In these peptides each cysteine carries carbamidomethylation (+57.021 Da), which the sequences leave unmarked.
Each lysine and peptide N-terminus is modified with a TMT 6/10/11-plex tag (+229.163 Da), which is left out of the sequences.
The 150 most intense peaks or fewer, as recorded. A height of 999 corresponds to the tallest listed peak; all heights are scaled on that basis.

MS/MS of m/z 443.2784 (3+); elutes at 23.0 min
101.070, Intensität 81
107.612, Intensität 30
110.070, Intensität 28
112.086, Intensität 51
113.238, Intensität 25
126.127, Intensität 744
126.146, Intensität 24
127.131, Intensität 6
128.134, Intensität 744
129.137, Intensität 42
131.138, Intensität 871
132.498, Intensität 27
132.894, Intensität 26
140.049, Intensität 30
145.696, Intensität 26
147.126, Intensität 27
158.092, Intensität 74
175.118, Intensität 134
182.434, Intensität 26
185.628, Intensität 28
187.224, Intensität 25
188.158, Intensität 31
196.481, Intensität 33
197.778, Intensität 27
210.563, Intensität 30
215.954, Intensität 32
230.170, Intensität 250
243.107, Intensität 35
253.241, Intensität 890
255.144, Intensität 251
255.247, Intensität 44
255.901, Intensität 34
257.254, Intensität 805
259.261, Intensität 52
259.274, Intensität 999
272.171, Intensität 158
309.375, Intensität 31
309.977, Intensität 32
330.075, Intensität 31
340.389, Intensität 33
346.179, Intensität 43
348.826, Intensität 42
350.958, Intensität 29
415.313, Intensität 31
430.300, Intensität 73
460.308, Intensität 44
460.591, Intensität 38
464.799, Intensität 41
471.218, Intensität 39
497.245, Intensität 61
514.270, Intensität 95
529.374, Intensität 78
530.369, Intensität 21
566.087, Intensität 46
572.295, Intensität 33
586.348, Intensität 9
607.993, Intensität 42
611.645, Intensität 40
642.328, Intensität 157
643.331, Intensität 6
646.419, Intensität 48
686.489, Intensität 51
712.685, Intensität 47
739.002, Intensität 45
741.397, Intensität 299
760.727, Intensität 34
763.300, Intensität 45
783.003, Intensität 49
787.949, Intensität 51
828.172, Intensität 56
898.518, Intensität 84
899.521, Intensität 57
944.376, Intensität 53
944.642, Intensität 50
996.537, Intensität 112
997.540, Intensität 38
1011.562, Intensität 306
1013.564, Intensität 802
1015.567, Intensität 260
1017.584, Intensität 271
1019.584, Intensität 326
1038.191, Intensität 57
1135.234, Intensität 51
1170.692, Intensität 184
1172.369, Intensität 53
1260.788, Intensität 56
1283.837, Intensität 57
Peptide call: KVQNQPR
Confidence in the match: fairly confident, 90%
Monoisotopic mass: 1326.8138 Da
Precursor mass error: -0.3 ppm
Matched intensity: 36%
Bonds covered: 6 of 6
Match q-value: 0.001
Organism: Mytilus galloprovincialis
Residues the ladder does not order: none
Identified fragments:
101.070  Imm-Q
112.086  Imm-R-NH3
126.127  tag reporter
127.131  tag reporter
128.134  tag reporter
129.137  tag reporter
131.138  tag reporter
158.092  y1-NH3
175.118  y1
230.170  cleaved tag
255.144  y2-NH3
272.171  y2
464.799  b4(2+)
497.245  y4-NH3
514.270  y4
642.328  y5
643.331  y5 iso1
686.489  b2
741.397  y6

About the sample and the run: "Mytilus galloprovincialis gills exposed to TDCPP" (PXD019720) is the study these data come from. Taxon: Mytilus galloprovincialis. Conditions of this sample: run type: fraction series; material: gills; mixed conditions: control, solvent control (acetone) and TDCPP 10 µg/L at 7 and 28 days; extract: high pH reversed-phase peptide fraction; fraction: fraction 7. The peptides result from digestion with trypsin. Spectra were acquired on LTQ Orbitrap Elite.